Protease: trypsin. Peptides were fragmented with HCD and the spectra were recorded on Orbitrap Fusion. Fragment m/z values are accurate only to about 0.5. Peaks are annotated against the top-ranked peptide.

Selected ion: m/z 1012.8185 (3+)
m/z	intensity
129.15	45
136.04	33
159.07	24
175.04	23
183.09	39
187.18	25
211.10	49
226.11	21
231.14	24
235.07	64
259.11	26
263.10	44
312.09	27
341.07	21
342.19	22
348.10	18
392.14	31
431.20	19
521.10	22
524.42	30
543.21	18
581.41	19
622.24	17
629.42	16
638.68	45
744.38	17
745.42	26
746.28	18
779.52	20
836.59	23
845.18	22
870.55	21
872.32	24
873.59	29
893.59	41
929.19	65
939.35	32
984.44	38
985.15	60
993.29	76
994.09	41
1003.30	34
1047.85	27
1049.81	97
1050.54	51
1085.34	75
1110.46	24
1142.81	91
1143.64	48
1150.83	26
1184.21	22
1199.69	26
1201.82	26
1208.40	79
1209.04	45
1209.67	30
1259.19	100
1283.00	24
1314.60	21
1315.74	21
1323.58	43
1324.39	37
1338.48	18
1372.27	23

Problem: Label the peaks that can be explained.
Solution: 175.04 y1, 235.07 a2, 263.10 b2, 392.14 b3, 431.20 y3, 521.10 b4, 622.24 b5, 744.38 y6, 779.52 y13(2+), 872.32 y7, 893.59 y15(2+), 929.19 y16(2+), 939.35 b8, 993.29 y17(2+), 1049.81 y18(2+), 1085.34 y19(2+), 1142.81 y20(2+), 1201.82 y10, 1208.40 y21(2+), 1314.60 y11, 1315.74 y11 iso1, 1323.58 y23(2+), 1338.48 a12

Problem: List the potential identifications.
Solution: DFEETMDALQADIDQLEAEKAELKQR 99%

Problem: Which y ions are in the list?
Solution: y1, y3, y6, y7, y10, y11, y13, y15, y16, y17, y18, y19, y20, y21 and y23.

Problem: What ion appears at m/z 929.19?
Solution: The peak at m/z 929.19 comes from y16(2+), that is, the last 16 residues (ADIDQLEAEKAELKQR), charge 2+.

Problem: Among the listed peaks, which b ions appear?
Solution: b2, b3, b4, b5 and b8.